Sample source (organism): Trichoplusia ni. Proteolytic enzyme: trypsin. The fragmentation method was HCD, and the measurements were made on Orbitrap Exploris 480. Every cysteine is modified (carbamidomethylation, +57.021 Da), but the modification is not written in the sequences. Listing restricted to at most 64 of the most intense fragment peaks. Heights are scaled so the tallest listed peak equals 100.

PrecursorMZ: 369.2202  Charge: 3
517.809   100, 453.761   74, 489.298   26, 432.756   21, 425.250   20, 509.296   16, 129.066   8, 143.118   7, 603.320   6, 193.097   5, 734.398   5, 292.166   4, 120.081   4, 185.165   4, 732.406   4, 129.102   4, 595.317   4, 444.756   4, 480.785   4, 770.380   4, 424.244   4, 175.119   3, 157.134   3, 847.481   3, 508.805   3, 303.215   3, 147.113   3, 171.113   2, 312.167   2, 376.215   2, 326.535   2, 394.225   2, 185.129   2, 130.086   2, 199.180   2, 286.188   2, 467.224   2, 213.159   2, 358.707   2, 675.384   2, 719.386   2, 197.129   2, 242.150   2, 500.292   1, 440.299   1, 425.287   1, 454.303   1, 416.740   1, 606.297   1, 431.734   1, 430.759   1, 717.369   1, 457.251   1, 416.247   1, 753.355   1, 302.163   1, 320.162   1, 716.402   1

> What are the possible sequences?
1) AGLIRYERK	0.99

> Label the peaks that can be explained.
129.066: b2 | 129.102: y1-H2O | 130.086: y1-NH3 | 143.118: int. GL-CO | 147.113: y1 | 171.113: int. GL | 242.150: b3 | 286.188: y2-NH3 | 303.215: y2 | 326.535: y7+++ | 376.215: y5++ | 424.244: y6-NH3++ | 432.756: y6++ | 440.299: int. GLIR | 480.785: y7-NH3++ | 489.298: y7++ | 508.805: y8-H2O++ | 509.296: y8-NH3++ | 517.809: y8++ | 595.317: y4 | 734.398: y5-NH3 | 847.481: y6-NH3